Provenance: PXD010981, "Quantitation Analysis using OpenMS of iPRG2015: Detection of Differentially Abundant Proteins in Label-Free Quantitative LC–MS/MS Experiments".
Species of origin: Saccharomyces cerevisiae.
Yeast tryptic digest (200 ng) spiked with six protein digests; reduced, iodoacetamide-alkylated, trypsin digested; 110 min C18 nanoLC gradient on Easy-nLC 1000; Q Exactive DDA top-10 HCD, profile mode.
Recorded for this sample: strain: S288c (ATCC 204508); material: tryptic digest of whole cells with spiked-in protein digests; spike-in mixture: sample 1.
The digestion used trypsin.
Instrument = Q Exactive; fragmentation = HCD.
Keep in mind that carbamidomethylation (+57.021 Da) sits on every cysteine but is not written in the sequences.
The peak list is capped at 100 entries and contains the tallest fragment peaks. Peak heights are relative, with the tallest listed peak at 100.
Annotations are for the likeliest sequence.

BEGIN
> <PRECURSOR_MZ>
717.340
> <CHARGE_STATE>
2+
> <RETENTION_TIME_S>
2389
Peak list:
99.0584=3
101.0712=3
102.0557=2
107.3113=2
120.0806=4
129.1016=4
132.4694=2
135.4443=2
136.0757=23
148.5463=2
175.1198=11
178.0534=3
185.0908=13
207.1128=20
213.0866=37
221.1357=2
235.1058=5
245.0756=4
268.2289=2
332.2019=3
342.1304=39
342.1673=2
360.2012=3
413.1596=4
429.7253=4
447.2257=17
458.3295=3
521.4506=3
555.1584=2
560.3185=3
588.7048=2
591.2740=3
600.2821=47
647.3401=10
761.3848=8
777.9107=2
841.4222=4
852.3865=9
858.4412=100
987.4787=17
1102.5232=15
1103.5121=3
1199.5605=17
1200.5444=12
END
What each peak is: {"175.12": "y1 +R", "360.20": "y3 +GQ", "447.23": "y4 +S", "560.32": "y5 +L", "647.34": "y6 +S", "761.38": "y7 +N", "858.44": "y8 +P", "429.73": "y8²⁺", "987.48": "y9 +E", "1102.52": "y10 +D", "1199.56": "y11 +P", "600.28": "y11²⁺", "235.11": "b2 +YA", "841.42": "y8-NH3", "591.27": "y11-H2O²⁺", "207.11": "a2", "185.09": "int PD-CO", "213.09": "int PD", "245.08": "int DE", "342.13": "int PDE", "101.07": "imm. Q", "102.06": "imm. E", "136.08": "imm. Y"}
ID: YAPDEPNSLSGQR (fairly high, 90%)
Mods: none; Calculated mass: 1432.6583 Da; Matched intensity: 85%; Backbone bonds with an ion: 10 of 12; Protein: Protein CFT1 (CFT1, Q06632); Position in protein: 1199-1211; Organism: Saccharomyces cerevisiae